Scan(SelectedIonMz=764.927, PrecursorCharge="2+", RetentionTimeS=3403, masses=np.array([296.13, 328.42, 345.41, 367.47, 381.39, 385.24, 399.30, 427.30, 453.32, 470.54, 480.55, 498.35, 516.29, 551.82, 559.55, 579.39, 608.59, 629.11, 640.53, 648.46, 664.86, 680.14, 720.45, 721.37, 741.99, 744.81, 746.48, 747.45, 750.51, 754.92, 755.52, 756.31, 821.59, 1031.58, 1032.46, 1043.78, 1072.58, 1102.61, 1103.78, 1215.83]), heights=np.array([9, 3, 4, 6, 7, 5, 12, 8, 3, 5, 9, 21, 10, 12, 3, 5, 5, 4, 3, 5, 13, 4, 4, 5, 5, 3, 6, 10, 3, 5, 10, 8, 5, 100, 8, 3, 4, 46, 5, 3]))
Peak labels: 345.41 y3, 750.51 y6, 1031.58 y9, 516.29 y9 2+, 1102.61 y10, 551.82 y10 2+, 1215.83 y11, 608.59 y11 2+, 664.86 y12 2+, 427.30 b4, 498.35 b5, 296.13 b3-H2O, 399.30 a4, 1032.46 y9 13C, 1103.78 y10 13C
Sequences that fit:
* VTLIAPIAM(ox)EEGLR (prob. 99%)
Chemical formula: C67H117N17O21S | Theoretical neutral mass: 1527.8331 Da | Intensity explained: 67% | Cleavages seen: 6 of 13 | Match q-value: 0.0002 | Protein: Elongation factor Tu (tuf, A0A1E7YQP0) | Protein positions: 363-376 | Protein's organism: Acidithiobacillus caldus | Neutral mass: 1527.839 Da

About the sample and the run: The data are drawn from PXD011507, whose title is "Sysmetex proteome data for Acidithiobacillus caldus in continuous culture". The sample was obtained from Acidithiobacillus caldus. The digest was prepared with trypsin. The instrument was LTQ Orbitrap Elite, and the fragmentation method was CID. Fragments were measured at unit resolution, so match them within 0.5 m/z.